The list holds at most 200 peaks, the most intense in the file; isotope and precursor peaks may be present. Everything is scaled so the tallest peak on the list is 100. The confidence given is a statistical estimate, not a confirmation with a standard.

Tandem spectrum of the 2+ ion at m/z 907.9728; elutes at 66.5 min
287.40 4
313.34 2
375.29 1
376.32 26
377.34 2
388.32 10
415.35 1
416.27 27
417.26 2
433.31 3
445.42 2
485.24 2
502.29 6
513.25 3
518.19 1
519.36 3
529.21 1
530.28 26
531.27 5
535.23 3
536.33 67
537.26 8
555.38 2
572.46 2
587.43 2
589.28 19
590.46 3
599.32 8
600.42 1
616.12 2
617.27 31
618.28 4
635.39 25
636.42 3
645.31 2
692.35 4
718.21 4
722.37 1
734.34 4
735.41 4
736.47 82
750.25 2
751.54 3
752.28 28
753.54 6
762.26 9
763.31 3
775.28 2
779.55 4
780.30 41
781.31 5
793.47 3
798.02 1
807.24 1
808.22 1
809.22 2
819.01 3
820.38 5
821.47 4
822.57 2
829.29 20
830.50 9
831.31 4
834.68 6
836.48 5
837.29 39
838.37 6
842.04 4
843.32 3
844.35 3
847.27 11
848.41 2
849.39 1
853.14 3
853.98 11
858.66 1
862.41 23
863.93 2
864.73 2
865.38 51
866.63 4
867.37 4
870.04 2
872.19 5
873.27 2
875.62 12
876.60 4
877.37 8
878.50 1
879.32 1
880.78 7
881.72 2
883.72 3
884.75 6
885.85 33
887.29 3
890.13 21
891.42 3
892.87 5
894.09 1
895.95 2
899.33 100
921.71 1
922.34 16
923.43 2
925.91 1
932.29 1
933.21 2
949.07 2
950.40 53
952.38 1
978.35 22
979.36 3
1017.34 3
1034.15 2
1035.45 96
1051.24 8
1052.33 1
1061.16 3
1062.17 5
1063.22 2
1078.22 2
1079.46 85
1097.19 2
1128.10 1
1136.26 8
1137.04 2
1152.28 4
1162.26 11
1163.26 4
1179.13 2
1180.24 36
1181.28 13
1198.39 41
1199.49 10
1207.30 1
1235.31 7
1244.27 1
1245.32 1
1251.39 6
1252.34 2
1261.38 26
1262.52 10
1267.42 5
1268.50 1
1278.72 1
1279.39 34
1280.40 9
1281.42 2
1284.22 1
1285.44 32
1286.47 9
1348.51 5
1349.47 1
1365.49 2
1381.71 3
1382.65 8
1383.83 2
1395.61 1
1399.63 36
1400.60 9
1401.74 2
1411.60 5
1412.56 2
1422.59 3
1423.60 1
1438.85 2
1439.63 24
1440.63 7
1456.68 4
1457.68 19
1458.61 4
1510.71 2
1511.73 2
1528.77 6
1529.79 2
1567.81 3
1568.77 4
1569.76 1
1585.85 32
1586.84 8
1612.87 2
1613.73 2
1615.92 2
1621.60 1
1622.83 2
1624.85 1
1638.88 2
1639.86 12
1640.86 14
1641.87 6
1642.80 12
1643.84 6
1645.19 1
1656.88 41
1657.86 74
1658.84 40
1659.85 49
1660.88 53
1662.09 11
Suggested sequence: [TMT6plex]-GENSYGLETVC[Carbamidomethyl]K[TMT6plex]
ID confidence: high
Competing matches: nothing close
Error: +1.4 ppm
Intensity explained: 55%
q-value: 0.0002
Protein match: Phosphatidylinositol-3,5-bisphosphate 3-phosphatase MTMR2 (MTMR2, Q13614)
Organism: Homo sapiens
Observed mass: 1813.931 Da
Residues the ladder does not order: none
Peak annotations: 899.33 -> precursor-H2O(2+) | 1035.45 -> y7 | 1079.46 -> b8 | 736.47 -> y4 | 536.33 -> y2 | 950.40 -> b7 | 865.38 -> y5 | 1198.39 -> y8 | 780.30 -> b5 | 837.29 -> b6 | 1399.63 -> y10 | 1279.39 -> b10 | 1285.44 -> y9 | 617.27 -> b4 | 752.28 -> a5 | 416.27 -> b2 | 376.32 -> y1 | 530.28 -> b3 | 635.39 -> y3 | 1439.63 -> b11 | 978.35 -> y6 | 589.28 -> a4 | 922.34 -> a7 | 847.27 -> y5-H2O | 1199.49 -> y8+i | 388.32 -> a2 | 1286.47 -> y9+i | 762.26 -> b5-H2O | 1280.40 -> b10+i | 1400.60 -> y10+i | 537.26 -> y2+i | 1382.65 -> y10-NH3 | 599.32 -> b4-H2O | 1440.63 -> b11+i | 502.29 -> a3 | 1528.77 -> y11 | 838.37 -> b6+i | 781.31 -> b5+i | 531.27 -> b3+i | 820.38 -> b6-NH3 | 1381.71 -> y10-H2O | 1422.59 -> b11-NH3 | 636.42 -> y3+i | 979.36 -> y6+i | 513.25 -> b3-NH3 | 1510.71 -> y11-H2O | 1529.79 -> y11+i | 1383.83 -> y10-NH3+i | 377.34 -> y1+i | 1511.73 -> y11-H2O+i | 417.26 -> b2+i | 1423.60 -> b11-NH3+i | 600.42 -> b4-H2O+i

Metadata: The sample is from Homo sapiens. The sample: run type: fraction series; material: hiPSC-derived pancreatic endocrine cells and adult pancreatic islets (mixed in TMT pool); extract: basic pH reversed-phase peptide fraction. Peptides were generated by digestion with trypsin. Run on Orbitrap Fusion, fragmented with CID. Fragments were measured at unit resolution, so match them within 0.5 m/z.